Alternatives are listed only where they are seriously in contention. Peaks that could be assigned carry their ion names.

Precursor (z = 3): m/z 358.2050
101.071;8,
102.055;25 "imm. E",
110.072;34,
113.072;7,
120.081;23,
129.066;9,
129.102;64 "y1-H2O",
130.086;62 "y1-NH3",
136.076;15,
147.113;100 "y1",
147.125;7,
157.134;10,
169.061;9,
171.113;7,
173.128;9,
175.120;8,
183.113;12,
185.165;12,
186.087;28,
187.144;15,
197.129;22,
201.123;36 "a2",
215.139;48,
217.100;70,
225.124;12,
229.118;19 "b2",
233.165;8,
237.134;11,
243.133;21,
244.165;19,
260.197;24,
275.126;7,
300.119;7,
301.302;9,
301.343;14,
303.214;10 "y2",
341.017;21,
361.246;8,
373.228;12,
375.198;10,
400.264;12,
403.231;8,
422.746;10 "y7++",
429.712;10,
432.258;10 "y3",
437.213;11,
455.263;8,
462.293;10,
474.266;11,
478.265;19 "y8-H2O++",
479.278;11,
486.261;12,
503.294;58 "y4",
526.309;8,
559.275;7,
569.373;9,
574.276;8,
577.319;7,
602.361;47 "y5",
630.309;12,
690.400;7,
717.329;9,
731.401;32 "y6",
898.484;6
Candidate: VELEVAERK [99%]
Elemental formula: C46H81N13O16
Monoisotopic mass: 1071.5924 Da
Matched intensity: 41%
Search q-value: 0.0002
Source protein: Golgb1 protein (Golgb1, B2RWW2)
Location: 332-340
Protein's organism: Mus musculus
Neutral mass: 1071.593 Da
Order not shown by the fragments: V1-E2

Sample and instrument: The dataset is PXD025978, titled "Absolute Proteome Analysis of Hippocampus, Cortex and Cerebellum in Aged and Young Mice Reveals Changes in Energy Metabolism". The sample is from Mus musculus. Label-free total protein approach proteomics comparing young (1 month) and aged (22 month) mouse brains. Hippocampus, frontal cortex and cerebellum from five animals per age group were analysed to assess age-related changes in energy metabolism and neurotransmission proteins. Experimental condition: strain: C57BL/10J; extract: SDS lysate, MED FASP LysC and trypsin digest. Cleaved with trypsin. The spectra come from Q Exactive HF, and fragmentation was by HCD.